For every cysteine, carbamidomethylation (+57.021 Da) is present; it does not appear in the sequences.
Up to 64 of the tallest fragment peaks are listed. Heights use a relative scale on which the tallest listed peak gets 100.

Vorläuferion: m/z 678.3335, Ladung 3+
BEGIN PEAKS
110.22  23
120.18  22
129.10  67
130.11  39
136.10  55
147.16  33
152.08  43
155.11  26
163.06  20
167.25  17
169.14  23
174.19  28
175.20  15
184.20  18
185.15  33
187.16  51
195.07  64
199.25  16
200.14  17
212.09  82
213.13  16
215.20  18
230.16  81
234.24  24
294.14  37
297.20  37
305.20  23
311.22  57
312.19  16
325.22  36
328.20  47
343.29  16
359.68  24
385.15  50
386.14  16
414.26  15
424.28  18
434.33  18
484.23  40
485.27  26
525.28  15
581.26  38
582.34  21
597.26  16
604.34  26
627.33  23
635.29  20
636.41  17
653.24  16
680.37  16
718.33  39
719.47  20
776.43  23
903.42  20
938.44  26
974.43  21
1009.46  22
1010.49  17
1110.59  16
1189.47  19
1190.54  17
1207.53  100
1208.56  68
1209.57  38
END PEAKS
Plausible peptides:
1) GATIVGHW[+3.9949]PTAGYHFEASK - 90%
Modifications: oxidation to kynurenine on W8
Explained intensity: 45%
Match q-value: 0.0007
Protein: Flavodoxin 1 (fldA, P61951)
Species: Escherichia coli
Order not fixed by the main ion series: G1-A2, V5-W8, G12-Y13
Peak identities:
110.22,H immonium
120.18,F immonium
129.10,b2
136.10,Y immonium
147.16,y1
212.09,b3-H2O
230.16,b3
234.24,y2
305.20,y3
325.22,b4-H2O
343.29,b4
359.68,y6²⁺
424.28,b5-H2O
434.33,y4
581.26,y5
604.34,y11²⁺
718.33,y6
719.47,y6 M+1
938.44,y8
1009.46,y9
1010.49,y9 M+1
1110.59,y10
1207.53,y11
1208.56,y11 M+1

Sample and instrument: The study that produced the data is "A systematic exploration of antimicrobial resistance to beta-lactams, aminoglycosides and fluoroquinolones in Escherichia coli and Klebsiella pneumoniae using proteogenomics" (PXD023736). Sample source (organism): Escherichia coli. Sample conditions: material: cell pellet; medium: Mueller-Hinton II broth; time: overnight culture. Digestion of the proteins employed trypsin. Acquired on Orbitrap Fusion Lumos with HCD. Low-resolution MS/MS; allow 0.5 m/z on fragment masses.